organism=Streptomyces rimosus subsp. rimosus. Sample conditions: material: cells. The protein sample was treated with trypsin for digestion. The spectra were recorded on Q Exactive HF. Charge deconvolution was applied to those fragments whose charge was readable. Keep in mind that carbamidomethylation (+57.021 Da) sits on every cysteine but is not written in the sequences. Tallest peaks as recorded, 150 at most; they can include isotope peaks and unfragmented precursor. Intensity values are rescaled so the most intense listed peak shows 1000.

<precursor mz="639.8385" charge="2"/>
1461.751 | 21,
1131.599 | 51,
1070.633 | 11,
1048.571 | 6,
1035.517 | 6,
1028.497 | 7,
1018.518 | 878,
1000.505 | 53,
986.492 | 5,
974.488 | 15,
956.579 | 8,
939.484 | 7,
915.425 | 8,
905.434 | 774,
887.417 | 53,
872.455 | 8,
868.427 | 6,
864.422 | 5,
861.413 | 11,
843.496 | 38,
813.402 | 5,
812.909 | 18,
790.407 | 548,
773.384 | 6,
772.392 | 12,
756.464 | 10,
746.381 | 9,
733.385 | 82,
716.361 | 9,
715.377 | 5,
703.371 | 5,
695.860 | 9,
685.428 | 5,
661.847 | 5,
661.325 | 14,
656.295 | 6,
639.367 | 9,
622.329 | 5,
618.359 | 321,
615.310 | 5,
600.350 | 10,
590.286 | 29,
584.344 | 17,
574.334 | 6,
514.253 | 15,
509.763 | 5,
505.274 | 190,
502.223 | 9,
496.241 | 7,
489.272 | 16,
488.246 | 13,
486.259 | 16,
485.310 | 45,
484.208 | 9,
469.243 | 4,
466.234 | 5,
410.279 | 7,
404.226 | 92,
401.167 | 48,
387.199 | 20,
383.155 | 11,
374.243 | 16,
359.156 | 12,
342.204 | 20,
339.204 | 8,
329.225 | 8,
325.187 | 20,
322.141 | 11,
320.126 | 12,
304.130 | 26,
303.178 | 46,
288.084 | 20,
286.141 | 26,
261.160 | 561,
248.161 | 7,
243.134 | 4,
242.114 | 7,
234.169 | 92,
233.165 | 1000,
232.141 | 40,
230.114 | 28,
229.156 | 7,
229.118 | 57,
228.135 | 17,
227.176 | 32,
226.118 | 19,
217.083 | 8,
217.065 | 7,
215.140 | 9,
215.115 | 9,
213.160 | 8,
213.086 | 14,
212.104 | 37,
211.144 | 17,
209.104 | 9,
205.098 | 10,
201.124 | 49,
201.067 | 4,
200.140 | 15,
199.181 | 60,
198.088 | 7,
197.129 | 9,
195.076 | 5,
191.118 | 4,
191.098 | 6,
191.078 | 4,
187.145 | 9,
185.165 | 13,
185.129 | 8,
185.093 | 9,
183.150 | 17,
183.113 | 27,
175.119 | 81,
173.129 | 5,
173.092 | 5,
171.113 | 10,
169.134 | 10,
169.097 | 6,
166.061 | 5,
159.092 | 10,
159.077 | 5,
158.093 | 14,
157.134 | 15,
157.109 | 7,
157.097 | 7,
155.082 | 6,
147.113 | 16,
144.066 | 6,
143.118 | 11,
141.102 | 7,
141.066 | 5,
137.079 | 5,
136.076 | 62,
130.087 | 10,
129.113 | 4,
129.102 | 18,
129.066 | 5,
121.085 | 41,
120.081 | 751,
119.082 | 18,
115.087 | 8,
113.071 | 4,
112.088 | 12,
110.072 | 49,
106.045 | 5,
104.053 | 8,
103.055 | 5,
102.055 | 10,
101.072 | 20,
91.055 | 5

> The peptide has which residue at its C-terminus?
R, arginine.

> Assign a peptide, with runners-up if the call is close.
FLLDGDLTTAGR [99%]

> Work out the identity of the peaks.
[(233.17, "a2"), (1018.52, "y10"), (905.43, "y9"), (120.08, "imm F"), (261.16, "b2"), (790.41, "y8"), (618.36, "y6"), (505.27, "y5"), (234.17, "a2+i"), (404.23, "y4"), (733.39, "y7"), (175.12, "y1"), (199.18, "internal LL-CO"), (229.12, "internal LD"), (887.42, "y9-H2O"), (1000.51, "y10-H2O"), (1131.60, "y11"), (201.12, "internal LD-CO"), (401.17, "internal LDGD"), (303.18, "y3"), (121.09, "imm F+i"), (232.14, "y2"), (212.10, "internal TAG-H2O"), (227.18, "internal LL"), (230.11, "internal TAG"), (286.14, "internal LDG"), (387.20, "y4-NH3"), (288.08, "internal DGD"), (342.20, "internal LLD"), (101.07, "internal AG-CO"), (374.24, "b3"), (489.27, "b4"), (661.33, "b6"), (158.09, "y1-NH3"), (488.25, "y5-NH3"), (112.09, "imm R-NH3"), (772.39, "y8-H2O"), (600.35, "y6-H2O"), (716.36, "y7-NH3"), (197.13, "internal LT-H2O"), (215.14, "internal LT"), (215.12, "y2-NH3"), (187.15, "internal LT-CO"), (157.11, "y1-H2O"), (773.38, "y8-NH3"), (155.08, "internal TA-H2O"), (715.38, "y7-H2O"), (509.76, "y10²⁺"), (173.09, "internal TA"), (129.07, "internal AG"), (129.11, "imm R")]

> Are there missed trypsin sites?
Missed sites: 0.

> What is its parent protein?
Glycogen accumulation regulator GarA (garA, A0ABY3ZBN6), residues 168 to 179.

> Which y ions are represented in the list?
y1, y2, y3, y4, y5, y6, y7, y8, y9, y10 and y11.